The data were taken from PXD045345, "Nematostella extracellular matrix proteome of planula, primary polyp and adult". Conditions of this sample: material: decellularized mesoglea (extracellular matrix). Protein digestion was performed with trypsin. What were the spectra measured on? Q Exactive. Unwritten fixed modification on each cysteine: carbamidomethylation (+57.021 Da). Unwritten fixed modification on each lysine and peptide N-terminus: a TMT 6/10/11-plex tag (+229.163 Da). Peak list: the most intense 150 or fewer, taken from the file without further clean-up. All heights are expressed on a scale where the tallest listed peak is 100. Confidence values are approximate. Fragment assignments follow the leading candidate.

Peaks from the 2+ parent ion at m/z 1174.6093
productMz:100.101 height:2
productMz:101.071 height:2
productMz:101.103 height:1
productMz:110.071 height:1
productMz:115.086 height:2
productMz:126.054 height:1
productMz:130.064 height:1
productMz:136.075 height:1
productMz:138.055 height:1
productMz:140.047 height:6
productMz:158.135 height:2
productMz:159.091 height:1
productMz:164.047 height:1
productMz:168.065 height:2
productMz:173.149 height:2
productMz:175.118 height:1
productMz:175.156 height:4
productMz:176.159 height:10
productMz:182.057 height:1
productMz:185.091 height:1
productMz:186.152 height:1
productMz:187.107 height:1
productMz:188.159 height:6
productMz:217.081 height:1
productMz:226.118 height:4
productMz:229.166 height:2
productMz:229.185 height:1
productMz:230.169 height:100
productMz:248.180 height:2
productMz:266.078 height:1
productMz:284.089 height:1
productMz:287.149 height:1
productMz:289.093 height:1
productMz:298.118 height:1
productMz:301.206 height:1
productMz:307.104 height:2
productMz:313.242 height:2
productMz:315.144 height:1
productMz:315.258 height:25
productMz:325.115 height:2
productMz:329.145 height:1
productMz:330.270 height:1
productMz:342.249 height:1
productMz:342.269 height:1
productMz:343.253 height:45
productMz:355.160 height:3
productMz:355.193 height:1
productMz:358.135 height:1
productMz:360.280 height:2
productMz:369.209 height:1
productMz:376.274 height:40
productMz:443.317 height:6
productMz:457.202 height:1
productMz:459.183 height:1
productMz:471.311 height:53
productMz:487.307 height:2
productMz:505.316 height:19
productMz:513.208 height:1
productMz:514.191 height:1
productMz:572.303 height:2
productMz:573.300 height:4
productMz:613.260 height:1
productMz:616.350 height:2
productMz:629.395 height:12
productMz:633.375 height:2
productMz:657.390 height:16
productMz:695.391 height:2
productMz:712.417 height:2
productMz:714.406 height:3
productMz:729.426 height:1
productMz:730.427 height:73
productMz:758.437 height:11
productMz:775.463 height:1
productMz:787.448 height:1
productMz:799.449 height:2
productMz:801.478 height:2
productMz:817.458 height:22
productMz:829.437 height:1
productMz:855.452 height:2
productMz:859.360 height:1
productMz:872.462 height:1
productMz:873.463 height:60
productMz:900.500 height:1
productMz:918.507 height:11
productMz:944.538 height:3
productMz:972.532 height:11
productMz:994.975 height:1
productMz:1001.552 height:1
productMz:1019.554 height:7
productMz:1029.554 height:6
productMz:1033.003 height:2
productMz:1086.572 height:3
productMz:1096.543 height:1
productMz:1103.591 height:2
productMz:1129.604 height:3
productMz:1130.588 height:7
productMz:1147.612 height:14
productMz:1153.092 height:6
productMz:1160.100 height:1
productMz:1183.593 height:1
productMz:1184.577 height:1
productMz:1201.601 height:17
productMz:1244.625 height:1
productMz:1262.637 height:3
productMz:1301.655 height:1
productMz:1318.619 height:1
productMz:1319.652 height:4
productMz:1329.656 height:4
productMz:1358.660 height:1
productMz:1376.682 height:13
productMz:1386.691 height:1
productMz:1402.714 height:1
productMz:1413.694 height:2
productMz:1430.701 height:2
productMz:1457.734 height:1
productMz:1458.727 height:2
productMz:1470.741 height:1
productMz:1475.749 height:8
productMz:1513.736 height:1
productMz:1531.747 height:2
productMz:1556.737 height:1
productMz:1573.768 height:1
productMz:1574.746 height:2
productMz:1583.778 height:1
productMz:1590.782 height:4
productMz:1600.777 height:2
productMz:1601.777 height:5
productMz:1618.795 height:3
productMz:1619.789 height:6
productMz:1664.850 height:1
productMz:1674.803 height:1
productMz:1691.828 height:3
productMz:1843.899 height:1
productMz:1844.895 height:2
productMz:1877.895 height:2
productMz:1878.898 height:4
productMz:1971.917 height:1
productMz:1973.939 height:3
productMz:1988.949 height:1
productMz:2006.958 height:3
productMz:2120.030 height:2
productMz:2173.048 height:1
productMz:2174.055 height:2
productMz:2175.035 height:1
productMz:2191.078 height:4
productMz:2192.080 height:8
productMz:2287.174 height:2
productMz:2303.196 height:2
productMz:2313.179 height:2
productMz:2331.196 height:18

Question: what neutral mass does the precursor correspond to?
Applying (m/z − 1.00728) × 2 yields 2347.204 Da.

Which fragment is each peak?
230.17 = tag ion | 730.43 = y4 | 873.46 = b5 | 471.31 = b2 | 343.25 = b1 | 376.27 = y1 | 315.26 = a1 | 817.46 = y5 | 505.32 = y2 | 1201.60 = b9 | 657.39 = b3 | 1147.61 = y8 | 1376.68 = y11 | 629.40 = a3 | 758.44 = b4 | 972.53 = b6 | 918.51 = y6 | 1475.75 = y12 | 1019.55 = y7 | 1130.59 = y8-17 | 443.32 = a2 | 1029.55 = b7 | 1590.78 = y13 | 1319.65 = y10 | 1329.66 = b10 | 226.12 = int PQ | 1086.57 = b8 | 1691.83 = y14 | 1262.64 = y9 | 1618.80 = b13 | 355.16 = int PQE | 1129.60 = y8-18 | 944.54 = a6 | 633.38 = y3 | 101.07 = imm(Q) | 616.35 = y3-17 | 487.31 = y2-18 | 1600.78 = b13-18 | 1531.75 = b12 | 1458.73 = y12-17 | 855.45 = b5-18 | 799.45 = y5-18 | 1430.70 = b11 | 712.42 = y4-18 | 1877.90 = y15 | 1513.74 = b12-18 | 287.15 = int QW-28 | 315.14 = int QW | 1358.66 = y11-18 | 1301.66 = y10-18 | 994.98 = y16-17^2+ | 1988.95 = y16-17 | 1244.63 = y9-18 | 1184.58 = b9-17 | 358.14 = int GGDQ | 185.09 = int SP | 159.09 = imm(W) | 1183.59 = b9-18 | 900.50 = y6-18 | 1674.80 = y14-17 | 329.15 = int DVGG | 217.08 = int TD | 1001.55 = y7-18 | 1843.90 = b15 | 1402.71 = a11 | 1457.73 = y12-18

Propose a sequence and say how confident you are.
IQWTDVGGDQTTSPQEK
Confidence in the match: 0.99

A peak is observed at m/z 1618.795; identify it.
The ion observed at m/z 1618.795 is b13. It represents the first 13 residues (IQWTDVGGDQTTS), charge 1+.

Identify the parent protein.
C2 domain-containing protein (NEMVEDRAFT_v1g98802, A7RZG6), residues 762 to 778; the same sequence is also encoded elsewhere (other genes: 1).

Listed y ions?
y1, y2, y3, y4, y5, y6, y7, y8, y9, y10, y11, y12, y13, y14 and y15.